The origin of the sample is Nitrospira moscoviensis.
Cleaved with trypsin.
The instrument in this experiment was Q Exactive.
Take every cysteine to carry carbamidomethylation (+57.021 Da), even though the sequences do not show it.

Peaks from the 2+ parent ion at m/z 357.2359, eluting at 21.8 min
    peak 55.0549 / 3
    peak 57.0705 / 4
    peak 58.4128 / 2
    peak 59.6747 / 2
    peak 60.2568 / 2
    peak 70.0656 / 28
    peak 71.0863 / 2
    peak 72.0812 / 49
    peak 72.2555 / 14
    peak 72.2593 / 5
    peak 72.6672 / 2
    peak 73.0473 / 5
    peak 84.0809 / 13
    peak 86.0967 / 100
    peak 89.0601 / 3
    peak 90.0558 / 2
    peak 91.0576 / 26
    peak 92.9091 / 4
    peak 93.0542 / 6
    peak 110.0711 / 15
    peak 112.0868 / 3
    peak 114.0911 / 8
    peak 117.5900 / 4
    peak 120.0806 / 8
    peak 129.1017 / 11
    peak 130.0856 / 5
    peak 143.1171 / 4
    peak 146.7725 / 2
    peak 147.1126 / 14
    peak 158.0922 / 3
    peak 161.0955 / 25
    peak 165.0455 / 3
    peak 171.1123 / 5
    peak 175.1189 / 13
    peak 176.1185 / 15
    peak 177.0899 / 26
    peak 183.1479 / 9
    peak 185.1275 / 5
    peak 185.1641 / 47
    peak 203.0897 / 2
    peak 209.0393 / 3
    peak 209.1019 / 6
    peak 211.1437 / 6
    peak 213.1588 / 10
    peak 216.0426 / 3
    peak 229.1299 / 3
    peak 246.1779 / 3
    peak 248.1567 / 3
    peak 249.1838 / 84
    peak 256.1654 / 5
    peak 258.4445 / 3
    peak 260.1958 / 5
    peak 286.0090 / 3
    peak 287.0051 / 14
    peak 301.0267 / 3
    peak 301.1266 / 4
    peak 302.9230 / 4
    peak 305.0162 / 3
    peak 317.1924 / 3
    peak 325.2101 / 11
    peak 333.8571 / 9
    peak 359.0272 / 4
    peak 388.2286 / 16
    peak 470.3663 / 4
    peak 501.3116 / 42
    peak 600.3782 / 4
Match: LVLAAAR
Confidence: firm
Mods: none
Monoisotopic mass: 712.4596 Da
Mass error: -3.2 ppm
Matched intensity: 39%
Cleavages seen: 5 of 6
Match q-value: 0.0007
Protein: ATP-dependent dethiobiotin synthetase BioD (bioD, A0A0K2GD19)
Protein positions: 234-240
Stretches of unproven order: none
Labelled peaks:
  72.0812 imm(V)
  86.0967 imm(L/I)
  112.0868 imm(R-NH3)
  158.0922 y1-NH3
  175.1189 y1
  185.1641 a2
  213.1588 b2
  229.1299 y2-NH3
  256.1654 LAA internal
  317.1924 y3
  388.2286 y4
  501.3116 y5
  600.3782 y6